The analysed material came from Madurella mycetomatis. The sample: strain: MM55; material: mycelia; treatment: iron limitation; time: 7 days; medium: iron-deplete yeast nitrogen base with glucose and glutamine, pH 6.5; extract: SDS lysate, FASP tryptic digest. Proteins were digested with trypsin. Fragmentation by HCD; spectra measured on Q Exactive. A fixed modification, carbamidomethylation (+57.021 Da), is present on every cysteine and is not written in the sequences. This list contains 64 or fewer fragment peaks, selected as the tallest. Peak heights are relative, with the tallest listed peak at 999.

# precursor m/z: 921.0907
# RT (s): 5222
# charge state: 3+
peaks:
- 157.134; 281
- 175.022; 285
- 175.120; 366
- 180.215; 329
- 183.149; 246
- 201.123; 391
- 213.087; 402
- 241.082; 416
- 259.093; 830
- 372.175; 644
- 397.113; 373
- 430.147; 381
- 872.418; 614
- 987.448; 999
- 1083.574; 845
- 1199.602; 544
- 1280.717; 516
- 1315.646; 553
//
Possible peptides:
1. EEILFMGPDENTADLVDWATMHAR (0.90)
PTMs: none
Elemental formula: C120H181N31O40S2
Bonds covered: 6 of 23
From protein: NAD-specific glutamate dehydrogenase (MMYC01_210667, A0A175VPX0)
Protein positions: 692-715
Measured neutral mass: 2760.250 Da
Residues whose order the peaks leave open: L4-D14, L15-V16, W18-A23
Ion assignments: 987.448 y8, 259.093 b2, 372.175 b3, 872.418 y7, 1199.602 y10, 241.082 b2-H2O, 213.087 internal-PD, 175.120 y1